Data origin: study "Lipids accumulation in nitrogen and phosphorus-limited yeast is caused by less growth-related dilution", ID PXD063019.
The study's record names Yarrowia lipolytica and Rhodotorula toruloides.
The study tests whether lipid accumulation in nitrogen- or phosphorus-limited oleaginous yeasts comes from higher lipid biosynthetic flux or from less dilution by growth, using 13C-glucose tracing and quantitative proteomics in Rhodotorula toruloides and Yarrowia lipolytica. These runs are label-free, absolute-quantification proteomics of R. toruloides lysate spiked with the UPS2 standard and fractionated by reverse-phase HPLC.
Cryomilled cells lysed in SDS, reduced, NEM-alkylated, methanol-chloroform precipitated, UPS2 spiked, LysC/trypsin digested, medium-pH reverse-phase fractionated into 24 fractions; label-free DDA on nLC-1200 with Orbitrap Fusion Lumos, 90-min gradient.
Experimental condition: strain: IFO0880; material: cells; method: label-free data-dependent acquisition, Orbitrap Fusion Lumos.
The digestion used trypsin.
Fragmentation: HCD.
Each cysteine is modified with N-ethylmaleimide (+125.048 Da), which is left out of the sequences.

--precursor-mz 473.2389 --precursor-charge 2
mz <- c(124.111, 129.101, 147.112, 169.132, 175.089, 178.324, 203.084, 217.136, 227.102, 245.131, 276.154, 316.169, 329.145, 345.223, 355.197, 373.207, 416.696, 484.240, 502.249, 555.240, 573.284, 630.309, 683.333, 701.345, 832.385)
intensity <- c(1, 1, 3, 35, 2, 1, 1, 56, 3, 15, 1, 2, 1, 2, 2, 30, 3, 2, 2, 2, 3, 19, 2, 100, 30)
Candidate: IMAGAEPEK
Confidence: very strong
Mods: none | Molecular formula: C40H68N10O14S | Precursor neutral mass: 944.463 Da
Interpreted peaks: 129.101 -> y1-H2O | 147.112 -> y1 | 175.089 -> internal MA-CO | 203.084 -> internal MA | 217.136 -> a2 | 227.102 -> internal EP | 245.131 -> b2 | 276.154 -> y2 | 316.169 -> b3 | 329.145 -> internal AGAE | 355.197 -> y3-H2O | 373.207 -> y3 | 416.696 -> y8 2+ | 484.240 -> y4-H2O | 502.249 -> y4 | 573.284 -> y5 | 630.309 -> y6 | 683.333 -> y7-H2O | 701.345 -> y7 | 832.385 -> y8